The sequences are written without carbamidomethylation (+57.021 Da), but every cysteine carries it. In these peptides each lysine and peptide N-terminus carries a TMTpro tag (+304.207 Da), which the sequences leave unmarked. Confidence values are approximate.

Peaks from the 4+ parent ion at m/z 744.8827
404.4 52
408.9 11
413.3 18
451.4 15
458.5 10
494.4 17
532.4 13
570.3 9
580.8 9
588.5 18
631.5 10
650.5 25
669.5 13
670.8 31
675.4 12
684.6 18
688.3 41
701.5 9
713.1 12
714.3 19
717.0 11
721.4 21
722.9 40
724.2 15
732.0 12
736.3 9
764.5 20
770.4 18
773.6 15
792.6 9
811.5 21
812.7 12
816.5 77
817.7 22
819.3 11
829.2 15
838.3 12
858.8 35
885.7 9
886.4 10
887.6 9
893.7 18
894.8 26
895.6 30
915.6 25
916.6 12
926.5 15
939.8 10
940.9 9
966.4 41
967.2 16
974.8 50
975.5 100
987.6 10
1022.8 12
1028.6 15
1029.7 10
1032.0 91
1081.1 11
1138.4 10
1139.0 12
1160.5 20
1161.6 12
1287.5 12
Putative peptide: VPSIDVLCNEFHTPHDAAFFLSR
Est. probability: 99%
Modifications: only the fixed ones
Chemical formula: C129[13C]7H203N33[15N]2O38S
Calculated monoisotopic mass: 2975.4925 Da
Bond coverage: 13 of 22
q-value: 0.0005
Order not shown by the fragments: P2-S3, C8-E10, F11-H12, F19-R23
Explained peaks:
- b1, 404.4
- y9++, 532.4
- b3, 588.5
- y11++, 631.5
- y5, 669.5
- y17+++, 688.3
- b4, 701.5
- b16+++, 722.9
- y13++, 773.6
- y7, 811.5
- b5, 816.5
- b5 iso1, 817.7
- b12++ or y22+++, 858.8
- b6, 915.6
- b6 iso1, 916.6
- y8, 926.5
- y16++, 974.8
- b7, 1028.6
- b7 iso1, 1029.7
- y17++, 1032.0
- y18++, 1081.1
- y10, 1160.5
- y10 iso1, 1161.6
- y22++, 1287.5

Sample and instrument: The material is from Mus musculus. The sample: material: retina; mixed conditions: nine mouse strains at 4, 12 and 18 months, both sexes, plus pooled carrier channel. Enzyme used for proteolysis: trypsin. Instrument used: Orbitrap Eclipse. Fragmentation used: CID. Low-resolution MS/MS; allow 0.5 m/z on fragment masses.